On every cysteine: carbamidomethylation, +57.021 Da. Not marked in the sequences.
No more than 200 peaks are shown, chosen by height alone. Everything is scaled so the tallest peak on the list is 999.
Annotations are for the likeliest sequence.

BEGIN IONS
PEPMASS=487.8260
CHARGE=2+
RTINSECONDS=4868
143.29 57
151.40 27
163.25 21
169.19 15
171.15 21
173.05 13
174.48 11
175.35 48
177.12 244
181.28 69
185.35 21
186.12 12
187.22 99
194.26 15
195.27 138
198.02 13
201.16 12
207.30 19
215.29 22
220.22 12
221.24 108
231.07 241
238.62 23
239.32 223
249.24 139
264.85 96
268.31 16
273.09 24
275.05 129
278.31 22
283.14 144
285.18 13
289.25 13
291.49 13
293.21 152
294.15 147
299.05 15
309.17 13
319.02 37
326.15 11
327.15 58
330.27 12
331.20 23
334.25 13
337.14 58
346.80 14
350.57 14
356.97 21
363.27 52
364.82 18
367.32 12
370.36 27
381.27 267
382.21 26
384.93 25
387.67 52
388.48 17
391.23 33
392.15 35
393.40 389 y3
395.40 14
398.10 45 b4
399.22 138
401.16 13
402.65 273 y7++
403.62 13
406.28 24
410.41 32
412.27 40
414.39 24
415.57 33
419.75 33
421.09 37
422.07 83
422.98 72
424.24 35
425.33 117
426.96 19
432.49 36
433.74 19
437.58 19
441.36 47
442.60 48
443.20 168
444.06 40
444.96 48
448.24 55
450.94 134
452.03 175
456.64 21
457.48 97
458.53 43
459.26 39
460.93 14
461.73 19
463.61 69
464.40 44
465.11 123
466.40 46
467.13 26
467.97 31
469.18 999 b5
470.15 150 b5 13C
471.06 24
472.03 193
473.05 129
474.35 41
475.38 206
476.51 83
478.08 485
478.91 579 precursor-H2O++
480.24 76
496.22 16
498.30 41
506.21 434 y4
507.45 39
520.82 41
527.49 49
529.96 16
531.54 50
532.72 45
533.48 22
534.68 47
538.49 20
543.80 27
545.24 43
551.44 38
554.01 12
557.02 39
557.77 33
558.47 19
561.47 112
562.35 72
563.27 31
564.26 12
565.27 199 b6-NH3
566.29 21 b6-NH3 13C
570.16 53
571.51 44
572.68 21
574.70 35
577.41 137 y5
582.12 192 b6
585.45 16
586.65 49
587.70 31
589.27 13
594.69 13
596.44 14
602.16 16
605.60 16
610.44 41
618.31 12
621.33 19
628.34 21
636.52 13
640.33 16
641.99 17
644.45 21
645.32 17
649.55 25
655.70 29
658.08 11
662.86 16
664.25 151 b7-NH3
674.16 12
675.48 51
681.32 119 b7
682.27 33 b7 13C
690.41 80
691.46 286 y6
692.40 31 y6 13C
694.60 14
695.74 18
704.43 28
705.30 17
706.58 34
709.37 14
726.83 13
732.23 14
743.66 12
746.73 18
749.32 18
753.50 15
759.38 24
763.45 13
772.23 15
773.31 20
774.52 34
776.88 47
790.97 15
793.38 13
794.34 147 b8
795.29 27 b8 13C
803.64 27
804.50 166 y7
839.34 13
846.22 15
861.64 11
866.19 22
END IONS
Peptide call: GLLNAIVIR[+6.0201] [99%]
Modifications: a heavy SILAC label on R9 | Molecular formula: C38[13C]6H81N13O11 | Mass error: -0.5 ppm | Explained intensity: 34% | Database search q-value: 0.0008 | Order taken from the database: G1-L2

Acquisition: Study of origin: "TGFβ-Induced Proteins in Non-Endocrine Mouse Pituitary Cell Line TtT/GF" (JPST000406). Organism: Mus musculus. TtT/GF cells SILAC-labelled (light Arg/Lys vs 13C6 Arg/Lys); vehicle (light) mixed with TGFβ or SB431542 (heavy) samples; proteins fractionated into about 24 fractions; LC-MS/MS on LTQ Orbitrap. Conditions of this sample: strain: TtT/GF; material: cultured cells; silac mix: vehicle (light) and SB431542 TGFβ receptor I inhibitor (heavy); fraction: fraction 23. For digestion, trypsin was used. MS instrument: LTQ Orbitrap. Fragment tolerance: 0.5 m/z.